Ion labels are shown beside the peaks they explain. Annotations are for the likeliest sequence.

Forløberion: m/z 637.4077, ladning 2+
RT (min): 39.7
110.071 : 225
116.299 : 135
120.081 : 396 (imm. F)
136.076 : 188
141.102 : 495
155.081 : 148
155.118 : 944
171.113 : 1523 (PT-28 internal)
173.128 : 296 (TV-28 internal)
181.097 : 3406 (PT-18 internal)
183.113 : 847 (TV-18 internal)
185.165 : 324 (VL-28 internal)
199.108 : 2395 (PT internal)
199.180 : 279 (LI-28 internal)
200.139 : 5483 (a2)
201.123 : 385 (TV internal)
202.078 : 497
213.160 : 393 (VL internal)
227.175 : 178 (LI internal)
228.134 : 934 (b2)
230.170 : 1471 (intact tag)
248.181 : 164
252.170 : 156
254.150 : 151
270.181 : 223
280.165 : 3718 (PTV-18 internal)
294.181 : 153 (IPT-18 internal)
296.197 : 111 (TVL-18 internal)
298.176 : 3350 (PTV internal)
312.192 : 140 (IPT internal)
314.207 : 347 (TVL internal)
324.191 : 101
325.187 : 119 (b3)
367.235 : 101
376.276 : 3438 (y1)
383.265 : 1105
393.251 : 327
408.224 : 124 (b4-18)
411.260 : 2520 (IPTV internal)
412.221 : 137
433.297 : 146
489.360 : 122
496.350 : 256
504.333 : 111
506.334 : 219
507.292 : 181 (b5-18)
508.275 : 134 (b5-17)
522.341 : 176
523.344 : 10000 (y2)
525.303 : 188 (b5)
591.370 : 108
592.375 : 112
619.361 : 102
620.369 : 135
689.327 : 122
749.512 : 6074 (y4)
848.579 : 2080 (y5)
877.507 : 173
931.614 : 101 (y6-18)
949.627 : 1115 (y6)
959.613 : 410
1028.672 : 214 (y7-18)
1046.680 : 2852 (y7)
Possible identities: {"NIPTVLIFK(tmt)": "99%"}
Elemental formula: C59[13C]4H105N12[15N]O14; Monoisotopic mass: 1272.8008 Da; Intensity explained: 88%; Bonds covered: 6 of 8; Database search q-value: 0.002; Observed mass: 1272.801 Da; Order not shown by the fragments: N1-I2

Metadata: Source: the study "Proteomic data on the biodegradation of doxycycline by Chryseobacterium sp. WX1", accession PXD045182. The sample was obtained from Chryseobacterium sp. P567. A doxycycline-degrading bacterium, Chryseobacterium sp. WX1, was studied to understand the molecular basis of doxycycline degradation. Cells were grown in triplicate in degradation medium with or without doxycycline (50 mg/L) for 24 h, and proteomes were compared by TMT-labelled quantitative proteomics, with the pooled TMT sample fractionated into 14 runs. Proteins were subjected to digestion with trypsin. Spectra were recorded on Orbitrap Exploris 480 using HCD fragmentation.